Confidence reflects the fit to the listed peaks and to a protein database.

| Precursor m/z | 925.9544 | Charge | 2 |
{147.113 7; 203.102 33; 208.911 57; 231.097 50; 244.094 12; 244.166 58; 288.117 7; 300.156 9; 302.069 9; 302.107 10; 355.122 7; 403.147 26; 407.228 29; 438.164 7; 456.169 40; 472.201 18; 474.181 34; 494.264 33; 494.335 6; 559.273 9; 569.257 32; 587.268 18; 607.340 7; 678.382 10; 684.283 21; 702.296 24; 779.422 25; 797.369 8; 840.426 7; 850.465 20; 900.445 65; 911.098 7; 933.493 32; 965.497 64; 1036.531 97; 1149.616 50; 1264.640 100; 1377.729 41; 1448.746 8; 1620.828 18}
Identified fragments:
y1 +K	147.113
y2 +P	244.166
y3 +Y	407.228
y4 +S	494.264
y5 +L	607.340
y6 +A	678.382
y7 +T	779.422
y8 +A	850.465
y9 +D	965.497
y10 +A	1036.531
y11 +L	1149.616
y12 +D	1264.640
y13 +L	1377.729
y14 +A	1448.746
y16 +GD	1620.828
b2 +TE	231.097
b3 +G	288.117
b4 +D	403.147
b5 +A	474.181
b6 +L	587.268
b7 +D	702.296
b5-18	456.169
b6-18	569.257
b7-18	684.283
b8-18	797.369
a2	203.102
a6	559.273
internal GDA	244.094
internal DAL	300.156
First choice: TEGDALDLADATALSYPK (prob. 99%)
Modified residues: none
Calculated mass: 1849.8945 Da
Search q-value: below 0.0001
Measured neutral mass: 1849.894 Da
Residues whose order the peaks leave open: T1-E2

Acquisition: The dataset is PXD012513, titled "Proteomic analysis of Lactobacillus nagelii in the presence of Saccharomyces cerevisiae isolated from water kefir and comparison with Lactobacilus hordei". Sample details: organism: Liquorilactobacillus hordei; strain: TMW 1.1822; material: whole culture cells; treatment: none (single culture); time: 10 hour; medium: water kefir medium. Enzymatic digestion was performed using trypsin. Fragmentation by HCD; spectra measured on Q Exactive HF.